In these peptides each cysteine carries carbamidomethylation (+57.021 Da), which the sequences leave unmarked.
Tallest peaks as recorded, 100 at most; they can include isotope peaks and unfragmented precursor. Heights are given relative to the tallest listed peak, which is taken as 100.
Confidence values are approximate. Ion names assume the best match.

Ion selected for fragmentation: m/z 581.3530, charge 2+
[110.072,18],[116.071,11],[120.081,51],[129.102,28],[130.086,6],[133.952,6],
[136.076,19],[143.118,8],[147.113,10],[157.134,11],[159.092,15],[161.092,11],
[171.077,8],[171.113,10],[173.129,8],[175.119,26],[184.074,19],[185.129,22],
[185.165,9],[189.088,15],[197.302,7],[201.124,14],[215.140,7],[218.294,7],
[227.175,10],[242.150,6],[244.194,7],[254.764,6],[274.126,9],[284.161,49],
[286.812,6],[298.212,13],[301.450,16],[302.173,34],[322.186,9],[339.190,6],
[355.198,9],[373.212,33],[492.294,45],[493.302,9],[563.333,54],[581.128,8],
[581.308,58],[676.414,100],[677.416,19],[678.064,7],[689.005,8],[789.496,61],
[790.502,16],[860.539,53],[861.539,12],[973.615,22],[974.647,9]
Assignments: 175.119 y1, 322.186 y2, 492.294 y4, 563.333 y5, 676.414 y6, 789.496 y7, 860.539 y8, 973.615 y9, 189.088 b2, 302.173 b3, 373.212 b4, 171.077 b2-H2O, 284.161 b3-H2O, 355.198 b4-H2O, 161.092 a2, 143.118 int(GL-CO), 157.134 int(LA-CO), 171.113 int(GL), 185.129 int(LA), 215.140 int(TL), 227.175 int(IL), 242.150 int(LAG), 298.212 int(LAI), 120.081 imm. F, 677.416 y6 isotope, 790.502 y7 isotope, 861.539 y8 isotope
Ranked matches: {"STLAILAGLFR": 0.99}
Calculated monoisotopic mass: 1160.6917 Da
Error: -0.3 ppm
Bonds covered: 8 of 10
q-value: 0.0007
Source protein: Acyltransferase (mogat3b, A2BHM7)
Residues: 144-154
Organism: Danio rerio
Observed mass: 1160.691 Da

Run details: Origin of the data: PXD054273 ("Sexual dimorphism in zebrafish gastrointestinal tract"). The sample was taken from Danio rerio. The sample: material: gastrointestinal tract. Digestion protease: trypsin. Instrument: Q Exactive HF, HCD.